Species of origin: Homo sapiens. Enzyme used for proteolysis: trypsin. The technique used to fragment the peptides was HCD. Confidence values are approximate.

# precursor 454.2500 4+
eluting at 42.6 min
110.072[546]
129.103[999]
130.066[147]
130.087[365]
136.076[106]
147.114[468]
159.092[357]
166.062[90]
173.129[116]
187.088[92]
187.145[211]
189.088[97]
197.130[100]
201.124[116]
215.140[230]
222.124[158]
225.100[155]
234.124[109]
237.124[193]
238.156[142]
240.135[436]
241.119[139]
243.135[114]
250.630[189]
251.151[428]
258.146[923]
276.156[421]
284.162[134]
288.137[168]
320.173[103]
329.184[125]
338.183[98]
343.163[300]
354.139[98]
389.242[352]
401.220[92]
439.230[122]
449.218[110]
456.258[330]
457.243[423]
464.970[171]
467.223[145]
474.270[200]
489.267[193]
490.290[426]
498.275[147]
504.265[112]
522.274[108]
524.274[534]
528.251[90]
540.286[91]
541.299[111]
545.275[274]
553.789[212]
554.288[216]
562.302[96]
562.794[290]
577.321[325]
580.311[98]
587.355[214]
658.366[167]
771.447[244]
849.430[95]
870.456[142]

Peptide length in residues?
A total of 15 residues.

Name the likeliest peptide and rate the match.
KETWILHSQ(+0.98)ISTIEK [firm]

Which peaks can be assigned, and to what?
  147.114 y1
  276.156 y2
  389.242 y3
  490.290 y4
  577.321 y5
  522.274 y9^2
  258.146 b2
  545.275 b4
  658.366 b5
  771.447 b6
  498.275 b8^2
  562.794 b9^2
  129.103 y1-H2O
  130.087 y1-NH3
  401.220 y7-H2O^2
  240.135 b2-H2O
  241.119 b2-NH3
  528.251 b4-NH3
  489.267 b8-H2O^2
  553.789 b9-H2O^2
  173.129 int. IS-CO
  187.145 int. TI-CO
  189.088 int. ST
  197.130 int. TI-H2O
  201.124 int. IS
  215.140 int. TI
  225.100 int. HS
  243.135 int. Q(+0.98)I
  251.151 int. LH
  288.137 int. TW
  320.173 int. LHS-H2O
  338.183 int. LHS
  110.072 immonium H
  159.092 immonium W
  554.288 b9-H2O^2+i

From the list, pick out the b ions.
b2, b4, b5, b6, b8 and b9.

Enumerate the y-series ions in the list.
y1, y2, y3, y4, y5 and y9.

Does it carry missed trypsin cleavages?
Yes, 1; the enzyme did not cut after K1.

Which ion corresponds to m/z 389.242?
The signal at m/z 389.242 is annotated y3: the last 3 residues (IEK), charge 1+.